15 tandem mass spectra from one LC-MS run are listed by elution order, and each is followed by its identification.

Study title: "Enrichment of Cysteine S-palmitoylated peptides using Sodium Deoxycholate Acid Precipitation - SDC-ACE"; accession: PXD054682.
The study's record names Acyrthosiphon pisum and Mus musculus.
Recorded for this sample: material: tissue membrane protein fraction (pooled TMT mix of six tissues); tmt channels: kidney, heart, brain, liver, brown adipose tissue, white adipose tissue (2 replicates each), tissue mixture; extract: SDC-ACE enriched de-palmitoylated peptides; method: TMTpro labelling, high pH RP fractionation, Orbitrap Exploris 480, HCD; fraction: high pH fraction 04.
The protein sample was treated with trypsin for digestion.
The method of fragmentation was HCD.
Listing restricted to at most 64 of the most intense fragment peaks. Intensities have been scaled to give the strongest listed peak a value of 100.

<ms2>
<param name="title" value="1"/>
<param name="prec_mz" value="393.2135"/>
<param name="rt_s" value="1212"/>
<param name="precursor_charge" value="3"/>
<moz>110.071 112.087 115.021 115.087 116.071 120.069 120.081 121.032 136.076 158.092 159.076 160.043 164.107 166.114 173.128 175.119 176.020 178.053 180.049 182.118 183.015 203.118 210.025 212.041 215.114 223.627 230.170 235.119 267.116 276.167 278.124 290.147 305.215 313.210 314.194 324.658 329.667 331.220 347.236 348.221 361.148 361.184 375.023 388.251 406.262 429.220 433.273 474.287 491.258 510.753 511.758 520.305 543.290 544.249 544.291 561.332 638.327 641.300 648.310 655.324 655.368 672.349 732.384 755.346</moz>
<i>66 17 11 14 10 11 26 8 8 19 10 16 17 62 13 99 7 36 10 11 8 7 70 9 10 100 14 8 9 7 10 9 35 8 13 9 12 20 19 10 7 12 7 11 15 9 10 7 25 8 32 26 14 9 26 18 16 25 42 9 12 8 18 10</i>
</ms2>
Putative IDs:
  [+304.2071]-TNPDDRR (very high, 99%)
Identified fragments: 223.627 [y3²⁺], 175.119 [y1], 166.114 [y2²⁺], 305.215 [tag ion], 520.305 [b2], 641.300 [y5-NH3], 331.220 [y2], 158.092 [y1-NH3], 732.384 [b4], 112.087 [immonium R-NH3], 406.262 [b1], 314.194 [y2-NH3], 329.667 [y5²⁺], 755.346 [y6-NH3], 215.114 [y3-NH3²⁺], 544.249 [y4-NH3], 429.220 [y3-NH3], 313.210 [y2-H2O]

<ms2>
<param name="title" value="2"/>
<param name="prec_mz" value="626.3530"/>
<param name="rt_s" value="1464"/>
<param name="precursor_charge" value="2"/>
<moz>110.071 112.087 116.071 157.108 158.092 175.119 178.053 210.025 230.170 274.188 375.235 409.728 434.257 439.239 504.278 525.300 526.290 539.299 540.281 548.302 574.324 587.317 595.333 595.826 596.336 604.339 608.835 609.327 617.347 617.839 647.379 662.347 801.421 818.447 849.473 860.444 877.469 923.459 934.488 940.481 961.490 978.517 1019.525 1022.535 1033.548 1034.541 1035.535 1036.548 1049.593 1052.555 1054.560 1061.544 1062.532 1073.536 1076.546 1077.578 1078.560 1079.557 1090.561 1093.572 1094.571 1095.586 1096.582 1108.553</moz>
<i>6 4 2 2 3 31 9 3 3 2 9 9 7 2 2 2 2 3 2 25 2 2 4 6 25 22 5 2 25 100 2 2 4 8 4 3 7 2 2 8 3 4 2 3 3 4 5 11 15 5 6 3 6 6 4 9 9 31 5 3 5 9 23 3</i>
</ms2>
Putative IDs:
  [+304.2071]-EGRTETVR (very high, 99%)
Identified fragments: 617.839 [parent-NH3²⁺], 175.119 [y1], 617.347 [parent-H2O²⁺], 1049.593 [a7], 375.235 [y3], 409.728 [y7²⁺], 1077.578 [b7], 818.447 [y7], 434.257 [b1], 877.469 [b5], 978.517 [b6], 801.421 [y7-NH3], 849.473 [a5], 112.087 [immonium R-NH3], 860.444 [b5-NH3], 539.299 [b7²⁺], 961.490 [b6-NH3], 158.092 [y1-NH3], 647.379 [b3], 274.188 [y2], 157.108 [y1-H2O], 587.317 [y5-H2O], 504.278 [y4], 439.239 [b5²⁺]

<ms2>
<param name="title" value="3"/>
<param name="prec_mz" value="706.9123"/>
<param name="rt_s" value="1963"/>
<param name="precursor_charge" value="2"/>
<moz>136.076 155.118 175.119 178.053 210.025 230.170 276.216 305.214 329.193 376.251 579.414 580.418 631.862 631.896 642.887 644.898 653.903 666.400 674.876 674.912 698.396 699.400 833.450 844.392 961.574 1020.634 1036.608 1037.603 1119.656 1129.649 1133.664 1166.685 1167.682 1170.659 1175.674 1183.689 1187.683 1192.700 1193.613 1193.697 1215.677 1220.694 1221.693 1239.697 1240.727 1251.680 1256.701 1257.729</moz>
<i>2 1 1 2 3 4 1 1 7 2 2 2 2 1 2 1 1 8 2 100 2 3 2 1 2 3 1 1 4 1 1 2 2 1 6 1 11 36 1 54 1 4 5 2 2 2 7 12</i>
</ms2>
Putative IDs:
  [+304.2071]-M[+15.9949]AK[+304.2071]EGPR (high, 90%)
Identified fragments: 674.912 [parent-CH4SO²⁺], 329.193 [y3], 1221.693 [b6-NH3], 1220.694 [b6-H2O], 1020.634 [b4-CH4SO], 698.396 [parent-NH3²⁺], 961.574 [y6], 175.119 [y1], 305.214 [tag ion]

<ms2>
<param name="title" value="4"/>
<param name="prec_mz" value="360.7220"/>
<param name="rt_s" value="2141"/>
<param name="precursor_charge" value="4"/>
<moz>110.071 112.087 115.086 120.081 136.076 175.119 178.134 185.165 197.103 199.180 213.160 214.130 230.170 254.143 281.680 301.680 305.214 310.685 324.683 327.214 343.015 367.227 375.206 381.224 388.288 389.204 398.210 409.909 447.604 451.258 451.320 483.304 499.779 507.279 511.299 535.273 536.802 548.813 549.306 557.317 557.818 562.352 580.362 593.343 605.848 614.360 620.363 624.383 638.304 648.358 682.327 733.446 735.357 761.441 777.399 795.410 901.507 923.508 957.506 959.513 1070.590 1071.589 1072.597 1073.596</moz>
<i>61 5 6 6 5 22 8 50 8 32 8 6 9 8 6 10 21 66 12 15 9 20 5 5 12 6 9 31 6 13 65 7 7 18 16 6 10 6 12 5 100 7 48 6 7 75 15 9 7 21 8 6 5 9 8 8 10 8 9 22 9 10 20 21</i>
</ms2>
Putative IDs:
  [+304.2071]-DDIELVK[+304.2071] (high, 90%)
Identified fragments: 451.320 [y1], 648.358 [b3], 305.214 [tag ion], 507.279 [a2], 620.363 [a3], 777.399 [b4], 535.273 [b2]

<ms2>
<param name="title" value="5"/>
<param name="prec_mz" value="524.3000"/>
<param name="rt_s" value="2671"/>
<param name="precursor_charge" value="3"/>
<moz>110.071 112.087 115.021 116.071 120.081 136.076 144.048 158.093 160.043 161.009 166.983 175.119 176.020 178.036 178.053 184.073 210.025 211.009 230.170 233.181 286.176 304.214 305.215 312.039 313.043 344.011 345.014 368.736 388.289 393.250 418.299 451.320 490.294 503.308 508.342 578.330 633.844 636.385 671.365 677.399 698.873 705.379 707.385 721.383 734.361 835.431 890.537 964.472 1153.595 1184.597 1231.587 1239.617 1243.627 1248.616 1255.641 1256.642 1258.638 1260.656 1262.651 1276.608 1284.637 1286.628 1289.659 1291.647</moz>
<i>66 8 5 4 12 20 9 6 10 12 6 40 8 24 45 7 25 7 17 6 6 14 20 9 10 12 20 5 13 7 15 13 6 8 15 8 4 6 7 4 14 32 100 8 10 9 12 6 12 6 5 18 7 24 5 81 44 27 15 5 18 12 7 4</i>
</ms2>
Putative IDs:
  [+304.2071]-LC[+57.0215]AGEEK[+304.2071]R (high, 90%)
Identified fragments: 175.119 [y1], 305.215 [tag ion], 418.299 [b1], 304.214 [y2²⁺], 1153.595 [y7], 835.431 [b5], 112.087 [immonium R-NH3], 578.330 [b2], 964.472 [b6], 158.093 [y1-NH3], 368.736 [y3²⁺]

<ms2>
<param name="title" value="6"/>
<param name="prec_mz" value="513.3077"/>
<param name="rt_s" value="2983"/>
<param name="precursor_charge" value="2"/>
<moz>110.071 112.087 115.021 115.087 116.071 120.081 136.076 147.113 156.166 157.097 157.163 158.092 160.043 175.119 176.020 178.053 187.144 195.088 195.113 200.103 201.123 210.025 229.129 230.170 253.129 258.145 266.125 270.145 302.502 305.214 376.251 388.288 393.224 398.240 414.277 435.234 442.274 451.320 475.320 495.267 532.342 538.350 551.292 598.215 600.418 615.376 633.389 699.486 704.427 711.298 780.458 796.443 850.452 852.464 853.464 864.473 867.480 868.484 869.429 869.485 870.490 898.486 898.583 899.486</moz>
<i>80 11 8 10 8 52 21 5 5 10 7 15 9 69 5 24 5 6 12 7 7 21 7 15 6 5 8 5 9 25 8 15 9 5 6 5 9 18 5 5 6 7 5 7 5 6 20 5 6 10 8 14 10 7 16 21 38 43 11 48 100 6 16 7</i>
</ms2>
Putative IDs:
  [+304.2071]-AVGTFAR (very high, 98%)
Identified fragments: 175.119 [y1], 120.081 [immonium F], 305.214 [tag ion], 633.389 [b4], 158.092 [y1-NH3], 112.087 [immonium R-NH3], 393.224 [y3], 376.251 [b1], 780.458 [b5], 229.129 [y2-NH3], 532.342 [b3], 615.376 [b4-H2O], 258.145 [internal VGT], 475.320 [b2], 551.292 [y5]

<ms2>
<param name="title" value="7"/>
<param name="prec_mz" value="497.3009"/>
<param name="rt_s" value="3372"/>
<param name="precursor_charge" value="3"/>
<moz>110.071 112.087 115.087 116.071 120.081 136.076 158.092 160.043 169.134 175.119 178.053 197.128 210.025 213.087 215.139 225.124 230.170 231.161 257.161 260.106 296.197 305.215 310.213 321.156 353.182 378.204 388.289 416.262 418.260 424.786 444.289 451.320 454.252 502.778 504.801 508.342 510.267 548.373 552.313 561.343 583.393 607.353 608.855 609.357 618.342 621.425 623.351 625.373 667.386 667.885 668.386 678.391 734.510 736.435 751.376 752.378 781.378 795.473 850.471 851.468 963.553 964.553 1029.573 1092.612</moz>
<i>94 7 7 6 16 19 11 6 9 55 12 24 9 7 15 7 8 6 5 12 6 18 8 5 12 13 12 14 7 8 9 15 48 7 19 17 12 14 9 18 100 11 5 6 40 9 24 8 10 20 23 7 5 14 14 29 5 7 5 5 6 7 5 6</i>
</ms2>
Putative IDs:
  [+304.2071]-RYAPDPVLVR (very high, 99%)
Identified fragments: 583.393 [y5], 175.119 [y1], 454.252 [b5²⁺], 136.076 [immonium Y], 305.215 [tag ion], 607.353 [b2-NH3], 158.092 [y1-NH3], 552.313 [b7²⁺], 310.213 [internal PVL], 795.473 [y7], 502.778 [b6²⁺], 678.391 [b3-NH3], 112.087 [immonium R-NH3], 231.161 [b1²⁺], 609.357 [b8²⁺+i], 1029.573 [y9], 257.161 [y2-NH3], 608.855 [b8²⁺]

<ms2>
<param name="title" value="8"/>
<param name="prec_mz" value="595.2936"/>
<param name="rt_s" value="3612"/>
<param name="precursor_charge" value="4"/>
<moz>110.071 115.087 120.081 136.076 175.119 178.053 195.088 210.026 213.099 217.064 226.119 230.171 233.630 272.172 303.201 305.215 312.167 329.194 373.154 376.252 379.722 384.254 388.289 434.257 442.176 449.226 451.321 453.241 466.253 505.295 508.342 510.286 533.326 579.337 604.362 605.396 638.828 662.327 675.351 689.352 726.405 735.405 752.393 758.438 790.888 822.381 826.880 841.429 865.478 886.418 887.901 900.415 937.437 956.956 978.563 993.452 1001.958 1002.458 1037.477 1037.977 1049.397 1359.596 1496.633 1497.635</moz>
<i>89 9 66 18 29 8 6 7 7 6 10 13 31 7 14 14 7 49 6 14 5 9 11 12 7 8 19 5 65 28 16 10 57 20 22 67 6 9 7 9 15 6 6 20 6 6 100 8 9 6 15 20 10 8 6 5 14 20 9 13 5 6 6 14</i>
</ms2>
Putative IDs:
  [+304.2071]-AEVMQRPC[+57.0215]TC[+57.0215]DFLHGPR (very high, 99%)
Identified fragments: 826.880 [b11²⁺], 110.071 [immonium H], 120.081 [immonium F], 466.253 [y4], 329.194 [y3], 233.630 [y4²⁺], 175.119 [y1], 505.295 [b2], 604.362 [b3], 900.415 [b12²⁺], 579.337 [y5], 1002.458 [y16²⁺+i], 726.405 [y6], 887.901 [y14²⁺], 1001.958 [y16²⁺], 376.252 [b1], 305.215 [tag ion], 510.286 [b6²⁺], 937.437 [y15²⁺], 689.352 [b9²⁺], 956.956 [b13²⁺], 449.226 [y4-NH3], 841.429 [y7], 312.167 [y3-NH3], 272.172 [y2], 638.828 [b8²⁺], 735.405 [b4], 195.088 [internal HG], 1359.596 [y11], 822.381 [y13²⁺], 993.452 [y16-NH3²⁺]

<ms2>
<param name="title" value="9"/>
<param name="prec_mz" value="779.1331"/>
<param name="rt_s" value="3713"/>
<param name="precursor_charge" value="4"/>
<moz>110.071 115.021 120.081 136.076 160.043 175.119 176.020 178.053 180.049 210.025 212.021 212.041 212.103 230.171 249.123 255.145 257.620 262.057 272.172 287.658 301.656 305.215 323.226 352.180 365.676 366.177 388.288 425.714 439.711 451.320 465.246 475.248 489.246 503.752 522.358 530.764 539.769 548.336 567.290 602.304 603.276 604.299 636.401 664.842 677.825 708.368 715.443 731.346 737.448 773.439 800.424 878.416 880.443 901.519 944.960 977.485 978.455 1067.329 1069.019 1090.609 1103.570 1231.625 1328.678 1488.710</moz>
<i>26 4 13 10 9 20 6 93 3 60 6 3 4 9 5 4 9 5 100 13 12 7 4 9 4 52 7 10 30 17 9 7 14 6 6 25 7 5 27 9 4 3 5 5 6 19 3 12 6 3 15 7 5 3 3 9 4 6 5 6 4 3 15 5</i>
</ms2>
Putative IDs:
  [+304.2071]-C[+57.0215]HEFVTFEC[+57.0215]PGAGK[+304.2071]GPQTDDPR (very high, 99%)
Identified fragments: 272.172 [y2], 366.177 [b3²⁺], 439.711 [b4²⁺], 110.071 [immonium H], 530.764 [b6-H2O²⁺], 175.119 [y1], 800.424 [y13²⁺], 489.246 [b5²⁺], 120.081 [immonium F], 301.656 [b2²⁺], 731.346 [b3], 602.304 [b2], 977.485 [b5], 465.246 [b1], 305.215 [tag ion], 878.416 [b4], 539.769 [b6²⁺], 677.825 [b8²⁺], 1069.019 [y17²⁺], 880.443 [y14²⁺], 249.123 [internal TF], 255.145 [y2-NH3], 603.276 [y5], 604.299 [b7-H2O²⁺], 715.443 [internal K[+304.2071]GPQ], 944.960 [y15²⁺]

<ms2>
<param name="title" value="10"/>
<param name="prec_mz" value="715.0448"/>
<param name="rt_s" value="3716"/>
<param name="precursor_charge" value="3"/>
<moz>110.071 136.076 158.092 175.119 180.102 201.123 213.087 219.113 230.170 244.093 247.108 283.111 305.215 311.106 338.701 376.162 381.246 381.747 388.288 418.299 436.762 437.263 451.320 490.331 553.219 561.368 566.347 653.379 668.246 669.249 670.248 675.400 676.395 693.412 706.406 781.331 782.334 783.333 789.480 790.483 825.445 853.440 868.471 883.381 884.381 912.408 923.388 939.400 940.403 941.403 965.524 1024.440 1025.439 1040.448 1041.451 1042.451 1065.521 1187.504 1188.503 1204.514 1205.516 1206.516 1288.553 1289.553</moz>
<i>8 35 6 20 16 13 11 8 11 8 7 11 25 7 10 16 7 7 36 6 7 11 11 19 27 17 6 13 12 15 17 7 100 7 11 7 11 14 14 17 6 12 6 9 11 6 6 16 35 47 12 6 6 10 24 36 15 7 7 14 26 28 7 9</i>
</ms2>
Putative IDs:
  [+304.2071]-LTSSC[+57.0215]PDLPSQSDK[+304.2071] (high, 90%)
Identified fragments: 305.215 [tag ion], 1065.521 [b7], 653.379 [y3], 853.440 [b5], 965.524 [y6], 451.320 [y1], 693.412 [b4], 675.400 [b4-H2O], 566.347 [y2], 825.445 [a5], 868.471 [y5], 418.299 [b1]

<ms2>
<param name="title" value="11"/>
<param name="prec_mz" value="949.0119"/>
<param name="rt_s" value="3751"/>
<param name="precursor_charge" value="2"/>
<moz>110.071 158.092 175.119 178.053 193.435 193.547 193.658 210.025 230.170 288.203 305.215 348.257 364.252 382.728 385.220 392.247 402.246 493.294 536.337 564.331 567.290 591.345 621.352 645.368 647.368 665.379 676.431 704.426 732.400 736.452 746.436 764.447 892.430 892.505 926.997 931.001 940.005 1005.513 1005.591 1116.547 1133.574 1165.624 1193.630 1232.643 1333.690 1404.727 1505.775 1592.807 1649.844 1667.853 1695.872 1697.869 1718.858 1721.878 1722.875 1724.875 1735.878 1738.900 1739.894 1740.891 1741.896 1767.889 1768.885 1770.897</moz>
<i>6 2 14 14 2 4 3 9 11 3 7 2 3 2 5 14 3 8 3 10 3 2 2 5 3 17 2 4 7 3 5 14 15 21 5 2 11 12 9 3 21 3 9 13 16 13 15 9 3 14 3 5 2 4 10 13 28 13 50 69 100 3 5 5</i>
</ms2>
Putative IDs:
  [+304.2071]-STATVQIC[+57.0215]SGSVNLR (very high, 99%)
Identified fragments: 1133.574 [y10], 892.505 [b6], 665.379 [b4], 1333.690 [y12], 1505.775 [y14], 892.430 [y8], 175.119 [y1], 392.247 [b1], 764.447 [b5], 1232.643 [y11], 1404.727 [y13], 1005.513 [y9], 940.005 [parent-H2O²⁺], 564.331 [b3], 1005.591 [b7], 493.294 [b2], 732.400 [y7], 305.215 [tag ion], 746.436 [b5-H2O], 385.220 [y3-NH3], 645.368 [y6], 647.368 [b4-H2O], 1116.547 [y10-NH3], 1165.624 [b8], 288.203 [y2], 567.290 [y10²⁺], 536.337 [a3], 736.452 [a5], 402.246 [y3], 364.252 [a1], 158.092 [y1-NH3]

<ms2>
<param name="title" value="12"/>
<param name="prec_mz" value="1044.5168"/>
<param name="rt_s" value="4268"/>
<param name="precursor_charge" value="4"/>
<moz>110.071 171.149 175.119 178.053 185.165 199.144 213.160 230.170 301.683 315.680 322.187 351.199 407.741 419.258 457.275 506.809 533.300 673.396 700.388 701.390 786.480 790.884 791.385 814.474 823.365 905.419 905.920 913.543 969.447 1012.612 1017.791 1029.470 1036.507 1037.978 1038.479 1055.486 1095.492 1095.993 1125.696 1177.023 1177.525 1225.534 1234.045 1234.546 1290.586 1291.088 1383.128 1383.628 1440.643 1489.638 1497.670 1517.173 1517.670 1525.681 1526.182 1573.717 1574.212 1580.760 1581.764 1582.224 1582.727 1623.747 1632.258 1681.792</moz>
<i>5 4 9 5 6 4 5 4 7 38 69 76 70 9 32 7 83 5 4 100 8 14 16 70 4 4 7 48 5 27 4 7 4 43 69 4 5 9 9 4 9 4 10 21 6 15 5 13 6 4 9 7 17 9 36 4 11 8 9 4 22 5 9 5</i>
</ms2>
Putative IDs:
  [+304.2071]-NNPAIVVIGNNGQINYDHQNDGATQALASC[+57.0215]QRDFR (very high, 99%)
Identified fragments: 701.390 [b4], 533.300 [b2], 814.474 [b5], 322.187 [y2], 1038.479 [y18²⁺+i], 913.543 [b6], 1037.978 [y18²⁺], 1012.612 [b7], 1234.546 [y21²⁺+i], 1517.670 [y27-NH3²⁺+i], 791.385 [y14²⁺+i], 1291.088 [y22²⁺+i], 790.884 [y14²⁺], 1383.628 [y24²⁺+i], 1574.212 [y28-NH3²⁺+i], 1234.045 [y21²⁺], 1177.525 [y20²⁺+i], 419.258 [b1], 1525.681 [y27²⁺], 1581.764 [y14+i], 175.119 [y1], 1095.993 [y19²⁺+i], 1125.696 [b8], 786.480 [a5], 1580.760 [y14], 1517.173 [y27-NH3²⁺], 905.920 [y16²⁺+i], 1029.470 [y18-NH3²⁺], 1290.586 [y22²⁺], 185.165 [internal IV-CO], 969.447 [y17²⁺], 673.396 [a4], 1095.492 [y19²⁺], 1383.128 [y24²⁺], 110.071 [immonium H], 213.160 [internal IV], 905.419 [y16²⁺], 1177.023 [y20²⁺], 1582.224 [y28²⁺], 1225.534 [y21-NH3²⁺], 1573.717 [y28-NH3²⁺], 171.149 [internal VV-CO], 199.144 [internal VV]

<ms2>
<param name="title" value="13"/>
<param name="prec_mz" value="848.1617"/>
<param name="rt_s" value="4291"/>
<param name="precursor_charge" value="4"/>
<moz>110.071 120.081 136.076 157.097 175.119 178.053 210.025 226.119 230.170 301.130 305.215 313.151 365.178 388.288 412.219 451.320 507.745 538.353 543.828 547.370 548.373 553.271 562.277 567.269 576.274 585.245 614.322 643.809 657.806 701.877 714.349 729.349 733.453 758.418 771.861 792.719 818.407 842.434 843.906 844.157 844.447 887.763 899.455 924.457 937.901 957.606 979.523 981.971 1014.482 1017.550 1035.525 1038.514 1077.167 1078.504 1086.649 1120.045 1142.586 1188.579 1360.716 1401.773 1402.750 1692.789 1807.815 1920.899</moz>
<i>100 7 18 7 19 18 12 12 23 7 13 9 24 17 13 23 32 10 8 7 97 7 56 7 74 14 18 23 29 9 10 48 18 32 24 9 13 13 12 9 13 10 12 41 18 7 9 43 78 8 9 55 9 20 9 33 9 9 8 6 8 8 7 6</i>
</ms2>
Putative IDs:
  [+304.2071]-GHDDLGDHYLDC[+57.0215]GDLSNALK[+304.2071]C[+57.0215]YSR (very high, 99%)
Identified fragments: 110.071 [immonium H], 1014.482 [b7], 576.274 [b8²⁺], 1038.514 [y15²⁺], 729.349 [b4], 981.971 [y14²⁺], 924.457 [y13²⁺], 1120.045 [y16²⁺], 507.745 [b7²⁺], 758.418 [y10²⁺], 657.806 [b9²⁺], 365.178 [b4²⁺], 771.861 [b11²⁺], 175.119 [y1], 136.076 [immonium Y], 937.901 [b14²⁺], 614.322 [b3], 585.245 [y4], 842.434 [b5], 844.447 [y12²⁺], 305.215 [tag ion], 843.906 [parent-NH3⁴⁺], 899.455 [b6], 714.349 [b10²⁺], 887.763 [y20³⁺], 792.719 [y17³⁺], 1188.579 [y17²⁺], 701.877 [y9²⁺], 844.157 [parent-NH3⁴⁺+i], 1402.750 [y9], 1017.550 [y5], 567.269 [b8-H2O²⁺], 301.130 [internal HY]

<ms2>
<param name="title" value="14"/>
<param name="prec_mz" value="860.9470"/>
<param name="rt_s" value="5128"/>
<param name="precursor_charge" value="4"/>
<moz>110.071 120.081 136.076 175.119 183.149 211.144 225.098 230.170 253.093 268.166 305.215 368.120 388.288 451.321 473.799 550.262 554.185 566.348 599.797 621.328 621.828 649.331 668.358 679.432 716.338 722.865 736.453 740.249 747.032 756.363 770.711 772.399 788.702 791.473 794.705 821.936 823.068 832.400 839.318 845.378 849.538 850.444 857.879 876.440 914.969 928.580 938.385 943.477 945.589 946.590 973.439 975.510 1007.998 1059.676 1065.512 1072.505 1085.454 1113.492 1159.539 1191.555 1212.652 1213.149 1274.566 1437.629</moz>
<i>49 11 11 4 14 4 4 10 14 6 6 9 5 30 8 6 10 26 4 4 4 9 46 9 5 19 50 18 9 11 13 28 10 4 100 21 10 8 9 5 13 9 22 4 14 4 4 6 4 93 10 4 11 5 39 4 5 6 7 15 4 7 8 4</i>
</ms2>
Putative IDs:
  [+304.2071]-TFDC[+57.0215]RDVVFVVGEGEDHDIPIGIDK[+304.2071] (very high, 99%)
Identified fragments: 794.705 [b18³⁺], 946.590 [y6], 736.453 [y4], 110.071 [immonium H], 668.358 [b3], 1065.512 [b16²⁺], 451.321 [y1], 772.399 [b10²⁺], 566.348 [y2], 821.936 [b11²⁺], 722.865 [b9²⁺], 1191.555 [b18²⁺], 253.093 [internal DH], 183.149 [internal IP-CO], 914.969 [b13²⁺], 849.538 [y5], 120.081 [immonium F], 1007.998 [b15²⁺], 756.363 [b17³⁺], 679.432 [y3], 649.331 [b8²⁺], 368.120 [internal DHD], 850.444 [b12²⁺], 473.799 [y6²⁺], 832.400 [b19³⁺], 943.477 [b14²⁺], 305.215 [tag ion], 550.262 [b6²⁺], 268.166 [internal PIG], 1059.676 [y7], 211.144 [internal IP], 225.098 [internal DH-CO], 928.580 [y6-H2O], 599.797 [b7²⁺]

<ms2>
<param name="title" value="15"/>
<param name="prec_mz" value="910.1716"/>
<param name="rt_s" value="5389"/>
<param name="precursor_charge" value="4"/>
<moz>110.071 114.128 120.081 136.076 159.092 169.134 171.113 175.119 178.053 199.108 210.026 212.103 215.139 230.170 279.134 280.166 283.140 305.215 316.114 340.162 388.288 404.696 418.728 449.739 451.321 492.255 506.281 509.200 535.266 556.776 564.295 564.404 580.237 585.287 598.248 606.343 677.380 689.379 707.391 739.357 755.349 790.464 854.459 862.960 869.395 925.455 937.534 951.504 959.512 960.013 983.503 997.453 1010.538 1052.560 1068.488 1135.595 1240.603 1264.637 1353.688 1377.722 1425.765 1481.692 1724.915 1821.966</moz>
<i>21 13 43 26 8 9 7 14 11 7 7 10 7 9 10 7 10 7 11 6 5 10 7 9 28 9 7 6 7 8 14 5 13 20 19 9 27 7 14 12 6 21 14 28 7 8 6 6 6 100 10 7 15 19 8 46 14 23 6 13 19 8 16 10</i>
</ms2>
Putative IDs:
  [+304.2071]-SGDLIFDPVTAFDSGEYYC[+57.0215]QAQNGYGTAMR (high, 90%)
Identified fragments: 120.081 [immonium F], 677.380 [b4], 136.076 [immonium Y], 790.464 [b5], 1052.560 [b7], 175.119 [y1], 564.295 [b3], 1068.488 [y10], 869.395 [y8], 305.215 [tag ion], 535.266 [y5], 997.453 [y9], 755.349 [y7], 937.534 [b6]